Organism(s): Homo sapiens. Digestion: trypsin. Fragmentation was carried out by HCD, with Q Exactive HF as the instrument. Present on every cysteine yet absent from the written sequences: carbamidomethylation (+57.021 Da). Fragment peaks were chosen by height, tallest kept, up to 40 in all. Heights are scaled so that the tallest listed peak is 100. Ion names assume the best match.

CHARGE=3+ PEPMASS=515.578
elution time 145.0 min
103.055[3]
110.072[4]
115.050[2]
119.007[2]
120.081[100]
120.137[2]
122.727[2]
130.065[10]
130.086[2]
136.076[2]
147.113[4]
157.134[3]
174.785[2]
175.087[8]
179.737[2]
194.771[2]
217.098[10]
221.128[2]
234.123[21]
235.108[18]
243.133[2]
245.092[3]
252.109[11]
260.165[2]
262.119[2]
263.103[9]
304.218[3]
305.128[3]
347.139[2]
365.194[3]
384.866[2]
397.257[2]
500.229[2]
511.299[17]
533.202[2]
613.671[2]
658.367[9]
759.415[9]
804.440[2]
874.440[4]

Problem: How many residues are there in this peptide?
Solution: It contains 13 residues.

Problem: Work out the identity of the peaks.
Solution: {"y1 +K": 147.113, "y3 +HI": 397.257, "y5 +GG": 511.299, "y6 +F": 658.367, "y7 +T": 759.415, "y8 +D": 874.440, "b2 +NF": 262.119, "y1-NH3": 130.086, "b2-NH3": 245.092, "a2": 234.123, "int(GG)": 115.050, "int(FD-CO)": 235.108, "int(GGH)": 252.109, "int(FD)": 263.103, "int(GGHI)": 365.194, "imm(H)": 110.072, "imm(F)": 120.081}

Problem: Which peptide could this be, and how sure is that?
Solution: NFFDFDTFGGHIK (0.99)

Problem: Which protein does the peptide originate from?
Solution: Cell migration-inducing and hyaluronan-binding protein (CEMIP, Q8WUJ3), residues 517 to 529.

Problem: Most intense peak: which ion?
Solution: That's imm(F) at m/z 120.081, in other words the immonium ion of phenylalanine.

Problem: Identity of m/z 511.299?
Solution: The peak at m/z 511.299 is y5: the last 5 residues (GGHIK), charge 1+.

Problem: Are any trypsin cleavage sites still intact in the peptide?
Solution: Missed sites: 0.